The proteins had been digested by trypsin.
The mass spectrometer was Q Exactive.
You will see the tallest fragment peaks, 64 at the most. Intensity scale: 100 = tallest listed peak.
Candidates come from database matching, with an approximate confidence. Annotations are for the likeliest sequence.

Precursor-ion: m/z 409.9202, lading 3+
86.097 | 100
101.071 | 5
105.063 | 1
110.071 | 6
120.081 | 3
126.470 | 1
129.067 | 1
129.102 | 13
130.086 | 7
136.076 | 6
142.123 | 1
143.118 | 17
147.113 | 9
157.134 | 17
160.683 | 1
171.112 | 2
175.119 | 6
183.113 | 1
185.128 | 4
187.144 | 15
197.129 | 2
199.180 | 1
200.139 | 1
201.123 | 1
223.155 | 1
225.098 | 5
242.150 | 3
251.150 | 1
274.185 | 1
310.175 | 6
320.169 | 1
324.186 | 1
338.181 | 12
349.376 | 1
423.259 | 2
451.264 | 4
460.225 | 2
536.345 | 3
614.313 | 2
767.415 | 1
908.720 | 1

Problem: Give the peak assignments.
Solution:
| m/z | ion |
|---|---|
| 86.097 | L/I immonium |
| 157.134 | a2+ |
| 143.118 | int(GI-CO) |
| 129.102 | y1-H2O+ |
| 338.181 | int(LSH) |
| 147.113 | y1+ |
| 130.086 | y1-NH3+ |
| 136.076 | Y immonium |
| 310.175 | y2+ |
| 110.071 | H immonium |
| 101.071 | int(AG-CO) |
| 225.098 | int(SH) |
| 451.264 | int(ILSH) |
| 185.128 | b2+ |
| 536.345 | y4+ |
| 242.150 | b3+ |
| 423.259 | y3+ |
| 171.112 | int(GI) |
| 201.123 | int(LS) |
| 320.169 | int(LSH-H2O) |
| 223.155 | int(HI-CO) |
| 183.113 | int(LS-H2O) |
| 129.067 | int(AG) |
| 251.150 | int(HI) |

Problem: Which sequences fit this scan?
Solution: LAGILSHIIYK (near certain)